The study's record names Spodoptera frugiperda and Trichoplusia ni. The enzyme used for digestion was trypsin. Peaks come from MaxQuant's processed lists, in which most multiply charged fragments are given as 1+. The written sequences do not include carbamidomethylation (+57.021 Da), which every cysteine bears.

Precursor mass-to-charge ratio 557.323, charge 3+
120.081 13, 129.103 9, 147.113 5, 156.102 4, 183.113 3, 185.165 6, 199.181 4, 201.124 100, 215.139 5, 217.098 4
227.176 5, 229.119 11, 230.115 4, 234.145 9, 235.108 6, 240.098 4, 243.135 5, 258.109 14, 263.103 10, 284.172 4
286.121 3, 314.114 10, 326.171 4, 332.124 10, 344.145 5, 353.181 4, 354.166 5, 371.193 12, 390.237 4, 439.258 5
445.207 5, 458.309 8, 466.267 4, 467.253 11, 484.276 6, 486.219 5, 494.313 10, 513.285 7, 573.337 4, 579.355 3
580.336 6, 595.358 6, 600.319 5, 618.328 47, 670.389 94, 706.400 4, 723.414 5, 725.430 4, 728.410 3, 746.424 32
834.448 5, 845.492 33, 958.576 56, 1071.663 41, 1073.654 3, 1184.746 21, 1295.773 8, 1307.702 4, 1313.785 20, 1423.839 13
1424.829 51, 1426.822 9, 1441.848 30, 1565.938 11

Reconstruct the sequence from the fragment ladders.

Neutral mass 1668.947 Da (precursor m/z 557.323, 3+).

y ladder, read from the C-terminal end, beginning with water plus a proton (19.018):
y1 147.113: +128.095 = K
y2 234.145: +87.032 = S
y ion 390.237: +156.092 = tentatively R, or G + V, order unknown
y ion 618.328: +228.091 = tentatively M + P, or N + N, order unknown
y ion 746.424: +128.096 = K
y ion 845.492: +99.068 = V
y ion 958.576: +113.084 = L/I
y ion 1071.663: +113.087 = L/I
y ion 1184.746: +113.083 = L/I
y ion 1313.785: +129.039 = E
y ion 1441.848: +128.063 = Q
Going from the last y ion to the whole peptide (MH+): 228.11 = tentatively D + L/I, or E + V, or M + P, order unknown

b series, read from the N-terminus, starting from a proton (1.007):
b2 229.119: +228.112 = tentatively D + L/I, or E + V, or M + P, order unknown
b4 486.219: +257.100 = tentatively A + W, or C(+57.02) + P, or E + Q, order unknown

Sequence with mass gaps: {228.112}QELLLVK{228.091}{156.092}SK. L is written for L/I.

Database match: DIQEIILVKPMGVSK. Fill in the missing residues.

228.112: DI, 228.111 by calculation
228.091: PM, 228.093 by calculation
156.092: GV, 156.090 by calculation
Its calculated mass is 1668.948 Da, and the precursor gives 1668.947.

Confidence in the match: firm, 99%
What each peak is: 201.124 -> a2, 958.576 -> y9, 1424.829 -> y13-NH3, 618.328 -> y6, 1071.663 -> y10, 845.492 -> y8, 746.424 -> y7, 1441.848 -> y13, 1184.746 -> y11, 1313.785 -> y12, 258.109 -> QE internal, 1423.839 -> y13-H2O, 371.193 -> IQE internal, 229.119 -> b2, 129.103 -> y1-H2O, 234.145 -> y2, 1295.773 -> y12-H2O, 484.276 -> IQEI internal, 215.139 -> EI-CO internal, 227.176 -> II internal, 243.135 -> EI internal, 486.219 -> b4, 600.319 -> y6-H2O, 147.113 -> y1, 240.098 -> QE-H2O internal, 353.181 -> IQE-H2O internal, 199.181 -> II-CO internal, 230.115 -> QE-CO internal, 390.237 -> y4, 728.410 -> y7-H2O, 286.121 -> PMG internal